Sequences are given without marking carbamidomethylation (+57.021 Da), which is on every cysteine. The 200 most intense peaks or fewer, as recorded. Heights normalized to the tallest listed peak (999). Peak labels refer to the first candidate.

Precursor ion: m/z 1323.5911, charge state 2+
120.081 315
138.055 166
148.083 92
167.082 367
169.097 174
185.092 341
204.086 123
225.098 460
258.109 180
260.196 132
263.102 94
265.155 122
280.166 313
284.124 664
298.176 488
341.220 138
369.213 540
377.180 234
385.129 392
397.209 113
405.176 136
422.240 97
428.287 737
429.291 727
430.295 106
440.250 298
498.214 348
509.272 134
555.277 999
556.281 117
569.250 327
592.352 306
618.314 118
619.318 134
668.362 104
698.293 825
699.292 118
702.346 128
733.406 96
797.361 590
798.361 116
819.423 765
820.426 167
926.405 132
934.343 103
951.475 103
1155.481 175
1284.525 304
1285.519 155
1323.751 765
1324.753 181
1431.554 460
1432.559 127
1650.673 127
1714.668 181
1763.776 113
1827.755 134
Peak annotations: 265.155 y2 +FV; 819.423 y8; 225.098 b2 +SH; 385.129 b3 +C; 498.214 b4 +I; 569.250 b5 +A; 698.293 b6 +E; 797.361 b7 +V; 926.405 b8 +E; 1155.481 b10 +ND; 1284.525 b11 +E; 1431.554 b12 +M(ox); 1714.668 b15 +PAD; 1827.755 b16 +L; 1650.673 b15-CH4SO; 167.082 int(PS-H2O); 169.097 int(PA); 185.092 int(PS); 258.109 int(AAD); 263.102 int(DF); 280.166 int(LPS-H2O); 284.124 int(PAD); 298.176 int(LPS); 369.213 int(PSLA); 397.209 int(PADL); 405.176 int(AADF); 440.250 int(PSLAA); 555.277 int(PSLAAD); 120.081 F immonium; 556.281 int(PSLAAD) iso1; 699.292 b6 iso1; 798.361 b7 iso1; 820.426 y8 iso1; 1285.519 b11 iso1; 1432.559 b12 iso1
Suggested sequence: SHCIAEVENDEM(ox)PADLPSLAADFV
Match confidence: very strong, 99%
Mods: oxidation on M12
Chemical formula: C112H172N28O42S2
Explained intensity: 70%
Bonds covered: 13 of 23
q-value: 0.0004
Source protein: Albumin (ALB, P02768)
Protein positions: 311-334
Species: Homo sapiens

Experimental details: The analysed material came from Homo sapiens. Sample details: material: sputum. Protease: trypsin. Instrument of acquisition: Q Exactive HF.